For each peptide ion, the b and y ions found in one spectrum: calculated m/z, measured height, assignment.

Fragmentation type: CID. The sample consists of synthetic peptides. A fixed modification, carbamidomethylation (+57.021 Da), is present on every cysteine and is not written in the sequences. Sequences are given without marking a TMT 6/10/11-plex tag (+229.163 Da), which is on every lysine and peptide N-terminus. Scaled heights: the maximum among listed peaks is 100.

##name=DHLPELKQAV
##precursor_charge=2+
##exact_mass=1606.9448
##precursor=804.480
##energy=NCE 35
质荷比       相对强度      归属
345.197   22        b_1
482.256   34        b_2
595.340   44        b_3
632.385   5         y_9++
646.392   16        b_7++
674.440   10        y_4
692.393   1         b_4
710.422   30        b_8++
745.940   42        b_9++
787.524   14        y_5
821.435   6         b_5
916.567   3         y_6
934.520   4         b_6
1013.619  100       y_7
1126.703  13        y_8
1263.762  17        y_9

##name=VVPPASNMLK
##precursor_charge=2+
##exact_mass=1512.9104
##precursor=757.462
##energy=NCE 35
质荷比       相对强度      归属
329.239   33        b_1
376.276   8         y_1
411.241   2         y_5++
428.307   48        b_2
489.360   4         y_2
495.286   3         y_7++
525.360   1         b_3
543.813   38        y_8++
593.347   3         y_9++
620.400   3         y_3
693.450   2         b_5
734.443   6         y_4
821.475   5         y_5
892.512   4         y_6
894.525   1         b_7
989.565   11        y_7
1025.565  2         b_8
1086.618  100       y_8
1138.649  4         b_9
1185.686  17        y_9

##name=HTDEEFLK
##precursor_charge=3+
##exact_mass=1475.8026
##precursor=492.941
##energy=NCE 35
质荷比       相对强度      归属
245.184   4         y_2++
292.156   13        b_3++
318.718   10        y_3++
356.677   15        b_4++
367.229   5         b_1
376.276   100       y_1
421.198   94        b_5++
447.760   2         y_5++
468.277   4         b_2
489.360   8         y_2
494.732   2         b_6++
551.274   47        b_7++
583.304   15        b_3
636.428   22        y_3
712.346   6         b_4
765.471   3         y_4
841.389   24        b_5
988.457   10        b_6